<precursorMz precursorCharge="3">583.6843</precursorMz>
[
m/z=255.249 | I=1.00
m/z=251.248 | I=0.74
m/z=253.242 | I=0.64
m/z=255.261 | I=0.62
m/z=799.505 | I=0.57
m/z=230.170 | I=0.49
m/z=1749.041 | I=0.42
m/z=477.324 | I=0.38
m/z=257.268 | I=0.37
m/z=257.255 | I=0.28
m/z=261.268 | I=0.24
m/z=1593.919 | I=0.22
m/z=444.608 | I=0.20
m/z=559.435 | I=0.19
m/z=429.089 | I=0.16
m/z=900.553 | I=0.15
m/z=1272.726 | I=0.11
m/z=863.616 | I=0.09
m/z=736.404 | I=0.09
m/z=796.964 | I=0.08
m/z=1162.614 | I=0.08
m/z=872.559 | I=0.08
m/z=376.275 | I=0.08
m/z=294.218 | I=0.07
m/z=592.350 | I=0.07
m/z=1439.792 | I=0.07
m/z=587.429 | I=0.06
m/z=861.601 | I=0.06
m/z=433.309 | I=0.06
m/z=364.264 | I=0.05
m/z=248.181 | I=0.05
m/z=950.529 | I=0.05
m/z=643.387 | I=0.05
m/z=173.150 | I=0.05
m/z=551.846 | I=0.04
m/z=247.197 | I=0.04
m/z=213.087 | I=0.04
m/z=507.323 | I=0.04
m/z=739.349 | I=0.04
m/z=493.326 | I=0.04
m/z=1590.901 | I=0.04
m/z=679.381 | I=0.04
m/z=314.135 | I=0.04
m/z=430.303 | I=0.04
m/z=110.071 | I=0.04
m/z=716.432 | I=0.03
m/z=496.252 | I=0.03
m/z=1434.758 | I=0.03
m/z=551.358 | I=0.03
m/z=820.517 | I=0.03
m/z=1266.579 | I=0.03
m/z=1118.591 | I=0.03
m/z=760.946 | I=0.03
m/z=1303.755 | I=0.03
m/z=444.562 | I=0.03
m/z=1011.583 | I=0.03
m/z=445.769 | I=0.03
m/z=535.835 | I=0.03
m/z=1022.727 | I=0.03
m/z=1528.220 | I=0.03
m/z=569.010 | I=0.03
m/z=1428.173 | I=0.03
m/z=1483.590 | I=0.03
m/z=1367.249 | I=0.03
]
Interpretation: (tmt)-K(tmt)PDTLGSN(deam)TK(tmt), confident, 99%
Modifications: a TMT 6/10/11-plex tag on the N-terminus, a TMT 6/10/11-plex tag on K1, deamidation on N8 and a TMT 6/10/11-plex tag on K10; Share of listed intensity explained: 34%; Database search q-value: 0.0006; Protein match: UDP-glucuronosyltransferase (A0A3Q2E862)
Peak annotations: cleaved tag (230.17) | b1++ (294.22) | internal PDT (314.14) | y1 (376.28) | y2 (477.32) | b5++ (507.32) | b6++ (535.84) | a1 (559.44) | b1 (587.43) | y3 (592.35) | y4 (679.38) | y5 (736.40) | b3 (799.51) | a4 (872.56) | b4 (900.55) | y7 (950.53) | y9 (1162.61) | b8 (1272.73) | prec (1749.04)

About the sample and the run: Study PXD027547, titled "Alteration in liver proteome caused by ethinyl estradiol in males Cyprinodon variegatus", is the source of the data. The sample was obtained from Cyprinodon variegatus. Recorded for this sample: run type: fraction series; material: liver; sex: male; TMT mix: 5 ethinyl estradiol 100 ng/L pools and 5 solvent control (DMSO) pools; time: 7 days exposure. The digesting enzyme was trypsin. Acquisition instrument: LTQ Orbitrap Elite.